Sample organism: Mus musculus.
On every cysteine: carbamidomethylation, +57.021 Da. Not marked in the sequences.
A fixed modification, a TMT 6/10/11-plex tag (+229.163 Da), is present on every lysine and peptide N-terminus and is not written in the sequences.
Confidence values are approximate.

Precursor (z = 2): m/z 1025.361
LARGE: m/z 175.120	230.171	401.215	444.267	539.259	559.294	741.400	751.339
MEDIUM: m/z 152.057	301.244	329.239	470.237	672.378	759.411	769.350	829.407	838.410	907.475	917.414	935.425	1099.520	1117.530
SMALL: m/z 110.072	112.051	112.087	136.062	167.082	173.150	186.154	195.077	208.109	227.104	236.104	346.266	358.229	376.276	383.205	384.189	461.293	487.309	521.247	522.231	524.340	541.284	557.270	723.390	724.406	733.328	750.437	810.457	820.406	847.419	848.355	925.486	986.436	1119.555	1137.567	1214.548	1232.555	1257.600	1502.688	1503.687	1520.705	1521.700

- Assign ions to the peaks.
  y1 at 175.120, y3 at 401.215, b1 at 329.239, b2 at 444.267, b3 at 559.294, b4 at 672.378, y3-H2O at 383.205, y3-NH3 at 384.189, y4-H3PO4 at 470.237, b3-H2O at 541.284, b5-H3PO4 at 741.400, a1 at 301.244, R-NH3 immonium at 112.087, intact tag at 230.171

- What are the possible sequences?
  1. VDDLS(ph)PS(ph)PDS(ph)S(ph)PER: 99%